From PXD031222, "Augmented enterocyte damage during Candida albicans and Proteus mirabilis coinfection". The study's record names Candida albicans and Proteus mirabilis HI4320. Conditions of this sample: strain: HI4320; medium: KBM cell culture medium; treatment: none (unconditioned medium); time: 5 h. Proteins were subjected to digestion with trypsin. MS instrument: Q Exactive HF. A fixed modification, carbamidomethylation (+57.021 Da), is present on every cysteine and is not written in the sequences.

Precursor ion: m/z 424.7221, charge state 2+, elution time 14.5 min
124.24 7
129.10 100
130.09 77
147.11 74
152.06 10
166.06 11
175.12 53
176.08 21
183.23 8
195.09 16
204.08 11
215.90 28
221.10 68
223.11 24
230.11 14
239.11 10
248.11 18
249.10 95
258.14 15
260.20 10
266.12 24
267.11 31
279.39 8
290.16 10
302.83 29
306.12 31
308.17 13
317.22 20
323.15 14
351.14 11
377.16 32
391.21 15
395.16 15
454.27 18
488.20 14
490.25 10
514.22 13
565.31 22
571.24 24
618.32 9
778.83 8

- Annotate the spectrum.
  y1+ +K (147.11); y2+ +L (260.20); y3+ +G (317.22); y4+ +H (454.27); b2+ +EH (267.11); b3+ +Q (395.16); y1-H2O+ (129.10); y1-NH3+ (130.09); y5-NH3+ (565.31); b2-H2O+ (249.10); b3-H2O+ (377.16); b4-H2O+ (514.22); b5-H2O+ (571.24); a2+ (239.11); internal HG (195.09); internal HQ (266.12); internal HGL (308.17); internal QHG (323.15)

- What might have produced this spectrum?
  EHQHGLK
Certainty: near certain
Close rivals: nothing close

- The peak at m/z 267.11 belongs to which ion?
  The ion at m/z 267.11 is b2+, corresponding to the first 2 residues (EH), charge 1+.